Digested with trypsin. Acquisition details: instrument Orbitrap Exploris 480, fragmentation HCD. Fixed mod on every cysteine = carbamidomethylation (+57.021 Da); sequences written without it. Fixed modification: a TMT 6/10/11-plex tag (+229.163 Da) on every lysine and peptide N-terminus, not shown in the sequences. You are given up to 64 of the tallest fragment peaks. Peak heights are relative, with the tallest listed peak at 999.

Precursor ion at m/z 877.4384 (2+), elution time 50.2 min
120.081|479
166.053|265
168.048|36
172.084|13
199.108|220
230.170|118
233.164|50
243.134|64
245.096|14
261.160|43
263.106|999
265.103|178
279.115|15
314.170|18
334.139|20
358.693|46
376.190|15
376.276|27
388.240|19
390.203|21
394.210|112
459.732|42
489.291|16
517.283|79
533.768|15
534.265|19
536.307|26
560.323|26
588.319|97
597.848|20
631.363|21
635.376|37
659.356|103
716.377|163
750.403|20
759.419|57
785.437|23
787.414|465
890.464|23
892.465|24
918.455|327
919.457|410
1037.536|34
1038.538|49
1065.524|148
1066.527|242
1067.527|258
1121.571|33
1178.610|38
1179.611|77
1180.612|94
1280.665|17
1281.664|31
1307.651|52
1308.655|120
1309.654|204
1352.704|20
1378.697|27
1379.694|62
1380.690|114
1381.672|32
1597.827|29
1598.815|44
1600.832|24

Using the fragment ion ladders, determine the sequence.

Given a precursor m/z of 877.4384 and a charge of 2+, the neutral mass equals 1752.862 Da.

From the C-terminus, the y series, with water plus one proton (19.018) as its origin:
y1 166.053: +147.035 = M(+15.99)
y2 263.106: +97.053 = P
y3 376.190: +113.084 = L/I
From: last y ion; to: whole peptide (MH+); difference: 1377.68 = unidentified residues

b series, reading in from the N-terminus, initial value a proton (1.007):
b2 388.240: +387.233 = a mass that would fit A + S, or G + T, after taking off the terminal +229.16
b3 517.283: +129.043 = E
b4 588.319: +71.036 = A
b5 659.356: +71.037 = A
b6 716.377: +57.021 = G
b7 787.414: +71.037 = A
b8 918.455: +131.041 = M
b9 1065.524: +147.069 = F
b10 1178.610: +113.086 = L/I
b11 1307.651: +129.041 = E
b12 1378.697: +71.046 = A
Between the last b ion and the whole peptide (MH+ - H2O): 357.16 = unidentified residues

Combined: [387.233 Da]EAAGAMFLEALPM[+15.9949]. These steps give only the mass of each gap. Read L as L or I.

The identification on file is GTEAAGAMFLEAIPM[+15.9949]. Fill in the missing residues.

387.233: [+229.1629]-GT, 387.232 by calculation
Peptide mass: 1752.863 Da (calculated).

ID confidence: fairly high
Close rivals: GTEAAGAMFLEAIP[+15.9949]M [very low]
Annotation, assuming the first:
166.053,y1
263.106,y2
376.190,y3
388.240,b2
517.283,b3
588.319,b4
659.356,b5
716.377,b6
787.414,b7
918.455,b8
1065.524,b9
1178.610,b10
1307.651,b11
1378.697,b12
199.108,y2-CH4SO
245.096,y2-H2O
489.291,a3
560.323,a4
631.363,a5
759.419,a7
890.464,a8
233.164,FL-CO internal
243.134,LE internal
261.160,FL internal
279.115,MF internal
314.170,LEA internal
390.203,FLE internal
120.081,immonium F
230.170,tag ion